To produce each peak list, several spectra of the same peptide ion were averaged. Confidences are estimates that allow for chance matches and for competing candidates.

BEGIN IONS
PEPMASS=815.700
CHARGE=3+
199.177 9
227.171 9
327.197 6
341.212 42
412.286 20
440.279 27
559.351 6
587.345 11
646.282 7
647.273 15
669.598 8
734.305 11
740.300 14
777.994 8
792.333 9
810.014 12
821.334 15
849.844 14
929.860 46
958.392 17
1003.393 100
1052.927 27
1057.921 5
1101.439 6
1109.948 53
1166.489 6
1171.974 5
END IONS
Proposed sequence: LLNVFC(cam)DYESFVHSSPQC(cam)DK - very strong
Intensity explained: 96%
Stretches of unproven order: Y8-E9, S10-V12, P16-K20
Peak identities:
y16++ 1003.393
y18++ 1109.948
y15++ 929.860
b3 341.212
y17++ 1052.927
b4 440.279
a4 412.286
y8 958.392
y5 647.273
y7 821.334
y18+++ 740.300
y14++ 849.844
precursor-NH3+++ 810.014
b5 587.345
y6 734.305
b2 227.171
a2 199.177
y13++ 792.333
y19+++ 777.994
y11++ 646.282
y18-NH3++ 1101.439
a5 559.351
y19++ 1166.489
internal-LNV 327.197

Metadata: Derived from Zea mays. Peptide fragmentation: CID.